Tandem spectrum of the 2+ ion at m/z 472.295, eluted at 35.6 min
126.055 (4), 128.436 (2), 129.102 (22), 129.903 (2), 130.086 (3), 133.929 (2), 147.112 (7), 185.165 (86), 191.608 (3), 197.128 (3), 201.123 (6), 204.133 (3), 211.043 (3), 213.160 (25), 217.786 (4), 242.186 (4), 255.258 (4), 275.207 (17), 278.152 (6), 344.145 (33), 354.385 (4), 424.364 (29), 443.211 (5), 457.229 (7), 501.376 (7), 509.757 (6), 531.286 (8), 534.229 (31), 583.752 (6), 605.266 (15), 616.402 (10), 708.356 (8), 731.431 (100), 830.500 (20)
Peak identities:
y6 731.43
a2 185.17
internal DDI 344.15
b2 213.16
y1-H2O 129.10
y7 830.50
y2 275.21
y5 616.40
internal DDIL 457.23
y4 501.38
y1 147.11
b4 443.21
internal LK 242.19
y1-NH3 130.09
Matches:
1. LVDDILKK: almost certain
Mods: none
Elemental formula: C43H78N10O13
Monoisotopic mass: 942.5750 Da
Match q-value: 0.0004
Neutral mass: 942.575 Da
Order not shown by the fragments: none

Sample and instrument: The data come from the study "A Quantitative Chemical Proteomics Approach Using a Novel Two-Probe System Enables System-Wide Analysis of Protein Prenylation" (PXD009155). Organisms in this study: Homo sapiens and Mus musculus. Proteins were cut into peptides with trypsin. Source instrument: Q Exactive.